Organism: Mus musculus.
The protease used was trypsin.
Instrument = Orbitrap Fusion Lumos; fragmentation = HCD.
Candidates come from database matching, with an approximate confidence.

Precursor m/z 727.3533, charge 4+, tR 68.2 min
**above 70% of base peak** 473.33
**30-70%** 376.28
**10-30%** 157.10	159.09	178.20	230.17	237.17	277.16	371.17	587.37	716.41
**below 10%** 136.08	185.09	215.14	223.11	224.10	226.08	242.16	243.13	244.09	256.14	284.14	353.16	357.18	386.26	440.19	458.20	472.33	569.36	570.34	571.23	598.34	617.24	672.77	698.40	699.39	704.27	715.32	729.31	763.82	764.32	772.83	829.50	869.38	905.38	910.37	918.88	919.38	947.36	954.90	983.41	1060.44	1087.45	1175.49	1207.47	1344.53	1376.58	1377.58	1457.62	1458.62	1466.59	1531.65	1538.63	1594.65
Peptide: SPWSMDENLM(ox)HISYEAGILENPK(tmt) (confidence 0.98)
Calculated monoisotopic mass: 2905.3829 Da; Error: +0.4 ppm; Explained intensity: 80%; Backbone bonds with an ion: 16 of 22; From protein: Argininosuccinate synthase (Ass1, P16460); Precursor neutral mass: 2905.384 Da
Annotation:
136.08 imm Y
157.10 a2
159.09 imm W
185.09 b2
215.14 internal-LE-28
226.08 internal-EN-18
230.17 tag ion
237.17 y2(2+)
243.13 internal-LE
244.09 internal-EN
256.14 internal-PW-28
284.14 internal-PW
353.16 b3-18
357.18 internal-ENL
371.17 b3
376.28 y1
440.19 b4-18
458.20 b4
473.33 y2
569.36 y3-18
570.34 y3-17
571.23 b5-18
587.37 y3
617.24 internal-PWSMD
672.77 b11(2+)
698.40 y4-18
699.39 y4-17
704.27 b6
716.41 y4
729.31 b12(2+)
763.82 b13-18(2+)
764.32 b13-18(2+) isotope
772.83 b13(2+)
829.50 y5
910.37 b15-17(2+)
918.88 b15(2+)
919.38 b15(2+) isotope
947.36 b8
1060.44 b9
1207.47 b10
1344.53 b11
1457.62 b12
1458.62 b12 isotope